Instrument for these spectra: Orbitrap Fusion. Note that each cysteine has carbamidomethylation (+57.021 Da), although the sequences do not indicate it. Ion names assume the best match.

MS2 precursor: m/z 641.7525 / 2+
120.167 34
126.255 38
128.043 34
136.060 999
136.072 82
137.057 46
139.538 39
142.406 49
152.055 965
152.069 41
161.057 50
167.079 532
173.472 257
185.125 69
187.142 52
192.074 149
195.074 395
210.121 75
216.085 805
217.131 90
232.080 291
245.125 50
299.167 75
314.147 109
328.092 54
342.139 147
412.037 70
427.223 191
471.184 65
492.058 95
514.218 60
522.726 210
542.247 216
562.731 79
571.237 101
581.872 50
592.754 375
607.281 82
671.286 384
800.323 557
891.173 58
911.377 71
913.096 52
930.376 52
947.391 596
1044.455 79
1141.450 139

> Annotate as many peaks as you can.
y1+	185.125
y2+	299.167
y3+	427.223
b5-H3PO4+	514.218
y8++	522.726
y4+	542.247
precursor-H3PO4++	592.754
y5+	671.286
y6+	800.323
y7-NH3+	930.376
y7+	947.391
y8+	1044.455

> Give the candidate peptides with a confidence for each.
AS(ph)PFEEDQNR(+10), confident, 99%

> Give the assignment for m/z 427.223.
Peak at m/z 427.223, assigned y3+: the last 3 residues (QNR), charge 1+.

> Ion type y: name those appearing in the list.
y1, y2, y3, y4, y5, y6, y7 and y8.

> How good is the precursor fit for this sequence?
The m/z should be 641.7524 in theory, so the error is +0.2 ppm.